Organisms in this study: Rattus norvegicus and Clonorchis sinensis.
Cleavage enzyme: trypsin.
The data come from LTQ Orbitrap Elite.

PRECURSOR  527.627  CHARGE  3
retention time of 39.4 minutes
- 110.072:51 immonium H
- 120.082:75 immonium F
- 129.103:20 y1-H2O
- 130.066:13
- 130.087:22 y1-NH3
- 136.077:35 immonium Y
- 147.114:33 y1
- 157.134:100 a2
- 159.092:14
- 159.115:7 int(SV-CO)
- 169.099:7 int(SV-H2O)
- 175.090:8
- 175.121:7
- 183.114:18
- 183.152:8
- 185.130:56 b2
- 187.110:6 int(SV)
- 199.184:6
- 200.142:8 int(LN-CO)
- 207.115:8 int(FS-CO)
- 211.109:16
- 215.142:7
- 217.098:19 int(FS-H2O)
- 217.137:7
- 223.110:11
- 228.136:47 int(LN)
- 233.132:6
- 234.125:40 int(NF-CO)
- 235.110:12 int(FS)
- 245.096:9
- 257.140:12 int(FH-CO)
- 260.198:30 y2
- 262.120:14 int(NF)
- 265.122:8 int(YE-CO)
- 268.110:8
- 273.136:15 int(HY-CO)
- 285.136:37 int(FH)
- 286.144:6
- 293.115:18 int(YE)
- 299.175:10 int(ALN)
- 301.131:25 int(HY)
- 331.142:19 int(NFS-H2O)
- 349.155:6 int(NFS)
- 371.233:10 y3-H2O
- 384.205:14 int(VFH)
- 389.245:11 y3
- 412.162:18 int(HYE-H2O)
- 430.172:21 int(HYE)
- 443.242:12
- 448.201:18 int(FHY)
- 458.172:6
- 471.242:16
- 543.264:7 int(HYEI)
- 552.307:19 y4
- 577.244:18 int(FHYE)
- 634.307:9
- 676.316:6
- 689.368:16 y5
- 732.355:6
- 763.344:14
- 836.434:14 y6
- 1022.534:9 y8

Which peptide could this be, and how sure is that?
LALNFSVFHYEIK
Certainty: very strong

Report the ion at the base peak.
The m/z 157.134 peak is a2, meaning the first 2 residues (LA), charge 1+, minus CO.

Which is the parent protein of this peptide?
Tyrosine 3-monooxygenase/tryptophan 5-monooxygenase activation protein (CLF_100013, H2KNF5, Clonorchis sinensis), residues 182 to 194 (other genes whose proteins hold it: 1).

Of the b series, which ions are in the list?
b2.